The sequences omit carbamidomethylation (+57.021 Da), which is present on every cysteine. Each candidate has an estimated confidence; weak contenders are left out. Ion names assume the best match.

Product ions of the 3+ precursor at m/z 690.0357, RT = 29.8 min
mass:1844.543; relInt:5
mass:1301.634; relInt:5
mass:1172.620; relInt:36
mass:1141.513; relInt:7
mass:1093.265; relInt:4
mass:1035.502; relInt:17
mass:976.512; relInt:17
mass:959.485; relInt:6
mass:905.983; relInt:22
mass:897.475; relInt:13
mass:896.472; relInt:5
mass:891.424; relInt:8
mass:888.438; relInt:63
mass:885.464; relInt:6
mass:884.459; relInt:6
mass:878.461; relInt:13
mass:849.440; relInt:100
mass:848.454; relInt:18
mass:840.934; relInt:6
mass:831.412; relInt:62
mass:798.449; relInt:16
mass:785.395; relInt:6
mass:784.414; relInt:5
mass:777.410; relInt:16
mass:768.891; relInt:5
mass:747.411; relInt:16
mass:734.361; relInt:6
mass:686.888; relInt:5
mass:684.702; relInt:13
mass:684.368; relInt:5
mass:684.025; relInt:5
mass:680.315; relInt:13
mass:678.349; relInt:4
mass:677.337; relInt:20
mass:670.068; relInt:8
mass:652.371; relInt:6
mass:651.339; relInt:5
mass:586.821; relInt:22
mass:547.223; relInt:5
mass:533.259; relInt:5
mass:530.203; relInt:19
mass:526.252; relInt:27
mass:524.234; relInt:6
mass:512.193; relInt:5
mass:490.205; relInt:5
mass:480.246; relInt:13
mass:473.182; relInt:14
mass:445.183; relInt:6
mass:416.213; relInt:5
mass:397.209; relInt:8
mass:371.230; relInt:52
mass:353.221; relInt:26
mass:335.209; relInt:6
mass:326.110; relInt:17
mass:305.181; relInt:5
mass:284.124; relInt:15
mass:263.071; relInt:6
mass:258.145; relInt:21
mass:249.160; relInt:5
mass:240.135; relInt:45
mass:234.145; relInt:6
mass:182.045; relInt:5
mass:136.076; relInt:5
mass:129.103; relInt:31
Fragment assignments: y1-H2O at 129.103 | b2-H2O at 240.135 | b2 at 258.145 | internal PGE at 284.124 | y3 at 305.181 | b3-H2O at 353.221 | b3 at 371.230 | internal LPGE at 397.209 | y8-NH3(2+) at 416.213 | y9-NH3(2+) at 480.246 | internal PGELE at 526.252 | y11(2+) at 586.821 | y12(2+) at 651.339 | prec-H2O(3+) at 684.025 | prec-NH3(3+) at 684.368 | y7 at 777.410 | y8-NH3 at 831.412 | y16-NH3(2+) at 840.934 | y8 at 848.454 | y16(2+) at 849.440 | b8-H2O at 878.461 | b8 at 896.472 | y17-NH3(2+) at 897.475 | y17(2+) at 905.983 | y9-NH3 at 959.485 | y9 at 976.512 | y11 at 1172.620
Sequences that fit: {"EKLPGELEPVQATQN[+0.9840]KTGK": "uncertain, 50%", "EKLPGELEPVQATQ[+0.9840]NKTGK": "outside chance, 35%"}
Observed mass: 2067.085 Da

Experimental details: Species of origin: Homo sapiens. Proteins were subjected to digestion with trypsin. Ions fragmented via HCD.